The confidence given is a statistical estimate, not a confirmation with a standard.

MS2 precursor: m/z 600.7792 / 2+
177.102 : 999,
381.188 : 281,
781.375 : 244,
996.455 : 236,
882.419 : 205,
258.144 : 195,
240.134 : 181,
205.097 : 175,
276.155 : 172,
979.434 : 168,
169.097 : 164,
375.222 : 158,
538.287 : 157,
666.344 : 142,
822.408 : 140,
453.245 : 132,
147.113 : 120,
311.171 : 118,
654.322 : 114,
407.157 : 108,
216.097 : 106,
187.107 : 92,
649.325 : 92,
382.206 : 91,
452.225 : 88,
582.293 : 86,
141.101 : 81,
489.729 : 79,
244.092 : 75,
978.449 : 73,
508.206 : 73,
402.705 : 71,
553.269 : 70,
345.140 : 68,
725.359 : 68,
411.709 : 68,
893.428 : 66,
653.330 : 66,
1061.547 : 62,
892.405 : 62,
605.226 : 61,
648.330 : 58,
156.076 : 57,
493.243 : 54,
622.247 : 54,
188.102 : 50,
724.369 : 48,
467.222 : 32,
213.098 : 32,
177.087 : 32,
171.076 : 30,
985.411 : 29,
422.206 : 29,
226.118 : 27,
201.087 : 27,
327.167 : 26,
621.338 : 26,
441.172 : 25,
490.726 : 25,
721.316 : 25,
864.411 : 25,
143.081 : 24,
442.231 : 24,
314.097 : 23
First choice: GFNTDQYVEK (0.99)
Calculated mass: 1199.5459 Da; Mass error: -1.7 ppm; Bond coverage: 8 of 9; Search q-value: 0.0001; Protein: 3-oxoacyl-[acyl-carrier-protein] synthase 2 (fabF, Q6MLJ9); Taxon: Bdellovibrio bacteriovorus; Precursor neutral mass: 1199.544 Da
Fragment ions: 147.113: y1, 276.155: y2, 375.222: y3, 538.287: y4, 666.344: y5, 781.375: y6, 882.419: y7, 996.455: y8, 205.097: b2, 258.144: y2-18, 648.330: y5-18, 864.411: y7-18, 978.449: y8-18, 979.434: y8-17, 489.729: y8-18^2+, 177.102: a2, 188.102: internal-NT-28, 216.097: internal-NT, 244.092: internal-DQ, 345.140: internal-TDQ, 407.157: internal-DQY, 508.206: internal-TDQY

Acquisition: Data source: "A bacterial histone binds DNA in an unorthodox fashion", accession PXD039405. Sample conditions: organism: Bdellovibrio bacteriovorus; material: cells; extract: whole cell extract; method: Q Exactive, HCD, 120 min gradient. The proteins underwent trypsin digestion. Fragmentation was carried out by HCD.